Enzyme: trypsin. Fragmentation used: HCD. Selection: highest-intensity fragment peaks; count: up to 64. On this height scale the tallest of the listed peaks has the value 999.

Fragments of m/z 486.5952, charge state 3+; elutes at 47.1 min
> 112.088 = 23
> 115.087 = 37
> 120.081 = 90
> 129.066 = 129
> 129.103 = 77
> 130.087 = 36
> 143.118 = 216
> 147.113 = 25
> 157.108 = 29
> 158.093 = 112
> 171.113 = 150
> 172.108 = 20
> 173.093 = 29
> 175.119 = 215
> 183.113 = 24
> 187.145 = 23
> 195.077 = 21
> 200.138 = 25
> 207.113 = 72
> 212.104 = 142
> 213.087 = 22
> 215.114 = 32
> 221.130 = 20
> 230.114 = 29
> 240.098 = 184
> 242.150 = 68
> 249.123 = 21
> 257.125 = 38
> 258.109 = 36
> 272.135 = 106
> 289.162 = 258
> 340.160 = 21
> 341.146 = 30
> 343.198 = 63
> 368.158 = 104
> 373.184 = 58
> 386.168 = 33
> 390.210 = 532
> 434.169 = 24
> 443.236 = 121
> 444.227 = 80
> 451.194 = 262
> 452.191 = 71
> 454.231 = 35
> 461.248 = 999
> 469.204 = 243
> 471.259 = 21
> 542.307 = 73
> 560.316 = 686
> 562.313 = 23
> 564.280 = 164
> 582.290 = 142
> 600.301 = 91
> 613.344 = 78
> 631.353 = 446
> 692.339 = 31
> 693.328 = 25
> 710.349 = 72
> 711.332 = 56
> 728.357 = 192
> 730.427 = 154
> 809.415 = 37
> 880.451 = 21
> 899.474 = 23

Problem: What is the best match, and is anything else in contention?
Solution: EQQTLQVAVATGGR, probability 99%

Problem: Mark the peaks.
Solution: 175.119 y1; 289.162 y3; 390.210 y4; 461.248 y5; 560.316 y6; 631.353 y7; 730.427 y8; 258.109 b2; 386.168 b3; 600.301 b5; 728.357 b6; 157.108 y1-H2O; 158.093 y1-NH3; 215.114 y2-NH3; 272.135 y3-NH3; 373.184 y4-NH3; 443.236 y5-H2O; 542.307 y6-H2O; 613.344 y7-H2O; 240.098 b2-H2O; 368.158 b3-H2O; 469.204 b4-H2O; 582.290 b5-H2O; 710.349 b6-H2O; 711.332 b6-NH3; 809.415 b7-H2O; 880.451 b8-H2O; 230.114 a2; 143.118 VA-CO internal; 171.113 VA internal; 173.093 AT internal; 242.150 LQ internal; 257.125 QQ internal; 343.198 QTL internal; 471.259 QQTL internal; 112.088 imm(R-NH3)

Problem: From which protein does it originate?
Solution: Hexokinase-3 (HK3, P52790), residues 415 to 428.

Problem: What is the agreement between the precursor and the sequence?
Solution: m/z calculated: 486.5951. Resulting error: +0.3 ppm.